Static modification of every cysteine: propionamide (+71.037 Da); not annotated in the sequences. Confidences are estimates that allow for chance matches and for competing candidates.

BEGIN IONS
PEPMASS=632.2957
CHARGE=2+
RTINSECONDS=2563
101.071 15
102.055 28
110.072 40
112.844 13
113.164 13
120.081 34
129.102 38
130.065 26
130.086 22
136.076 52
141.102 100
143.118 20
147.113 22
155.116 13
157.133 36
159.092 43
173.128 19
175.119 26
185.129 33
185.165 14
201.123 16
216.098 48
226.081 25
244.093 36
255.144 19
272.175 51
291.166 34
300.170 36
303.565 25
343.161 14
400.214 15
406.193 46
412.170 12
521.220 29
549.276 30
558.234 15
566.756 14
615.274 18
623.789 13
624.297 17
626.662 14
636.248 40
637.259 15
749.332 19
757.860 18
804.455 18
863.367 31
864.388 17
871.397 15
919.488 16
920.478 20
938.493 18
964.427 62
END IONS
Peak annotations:
| m/z | ion |
|---|---|
| 147.11 | y1 |
| 291.17 | y3 |
| 406.19 | y4 |
| 521.22 | y5 |
| 636.25 | y6 |
| 749.33 | y7 |
| 863.37 | y8 |
| 964.43 | y9 |
| 300.17 | b2 |
| 129.10 | y1-H2O |
| 130.09 | y1-NH3 |
| 566.76 | y10-H2O(2+) |
| 272.18 | a2 |
| 623.79 | precursor-NH3(2+) |
| 343.16 | internal NID |
| 159.09 | immonium W |
Suggested sequence: IWTNIDN[+0.9840]DGSK
How sure: confident, 99%
Modifications: deamidation on N7; Formula: C54H82N14O21; Calculated mass: 1262.5779 Da; Mass error: -0.8 ppm; Explained intensity: 36%; Bond coverage: 8 of 10; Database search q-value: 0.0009; Residues whose order the peaks leave open: I1-W2, G9-S10

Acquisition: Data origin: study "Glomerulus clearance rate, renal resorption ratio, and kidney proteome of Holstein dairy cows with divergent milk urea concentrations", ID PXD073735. Sample species: Bos taurus. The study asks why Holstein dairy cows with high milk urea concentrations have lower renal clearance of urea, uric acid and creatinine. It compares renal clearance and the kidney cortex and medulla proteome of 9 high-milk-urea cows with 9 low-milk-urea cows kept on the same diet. Proteins were digested with trypsin. Mass spectrometer: Q Exactive HF.